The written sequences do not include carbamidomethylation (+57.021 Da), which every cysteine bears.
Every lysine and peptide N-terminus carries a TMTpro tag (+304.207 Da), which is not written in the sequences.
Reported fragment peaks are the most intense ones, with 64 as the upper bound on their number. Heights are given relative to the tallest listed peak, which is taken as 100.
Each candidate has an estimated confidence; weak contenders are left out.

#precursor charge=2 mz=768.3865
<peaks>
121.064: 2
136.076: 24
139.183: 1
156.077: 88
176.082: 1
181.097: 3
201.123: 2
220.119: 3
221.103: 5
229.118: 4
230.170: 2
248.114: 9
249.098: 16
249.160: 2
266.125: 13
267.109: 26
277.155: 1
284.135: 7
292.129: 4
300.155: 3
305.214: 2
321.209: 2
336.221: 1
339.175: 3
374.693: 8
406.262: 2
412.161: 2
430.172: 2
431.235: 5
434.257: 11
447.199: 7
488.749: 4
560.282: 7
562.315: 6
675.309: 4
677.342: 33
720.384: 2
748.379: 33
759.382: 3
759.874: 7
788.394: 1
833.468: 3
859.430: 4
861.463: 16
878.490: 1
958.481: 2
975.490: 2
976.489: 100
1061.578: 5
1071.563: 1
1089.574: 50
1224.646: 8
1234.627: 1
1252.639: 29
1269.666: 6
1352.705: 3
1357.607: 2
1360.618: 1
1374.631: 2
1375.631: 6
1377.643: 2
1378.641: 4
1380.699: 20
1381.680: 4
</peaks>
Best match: EQDALDLYQH, probability 99%
Modified residues: only the fixed ones; Formula: C61[13C]7H103N15[15N]2O23; Precursor mass error: -0.2 ppm; Explained intensity: 84%; Bonds covered: 9 of 9; Protein: Serine/threonine-protein kinase ULK3 (Ulk3, Q3U3Q1); Position in protein: 396-405; Organism: Mus musculus; Observed mass: 1534.758 Da
Annotated peaks: y1 (156.077), y2 (284.135), y3 (447.199), y4 (560.282), y5 (675.309), y6 (788.394), y7 (859.430), b1 (434.257), b2 (562.315), b3 (677.342), b4 (748.379), b5 (861.463), b6 (976.489), b7 (1089.574), b8 (1252.639), b9 (1380.699), y2-H2O (266.125), y2-NH3 (267.109), y3-NH3 (430.172), b6-H2O (958.481), b7-H2O (1071.563), b8-H2O (1234.627), a1 (406.262), a4 (720.384), a5 (833.468), a7 (1061.578), a8 (1224.646), a9 (1352.705), prec-H2O++ (759.382), prec-NH3++ (759.874), int. LD-CO (201.123), int. LD (229.118), int. LY-CO (249.160), int. LY (277.155), int. YQ (292.129), int. DAL (300.155), imm Y (136.076), cleaved tag (305.214)

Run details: The biological material was derived from Mus musculus. Recorded for this sample: extract: streptavidin-enriched biotinylated proteins; fraction: fraction 2. Digestion was done with trypsin. Fragment ions were generated by HCD.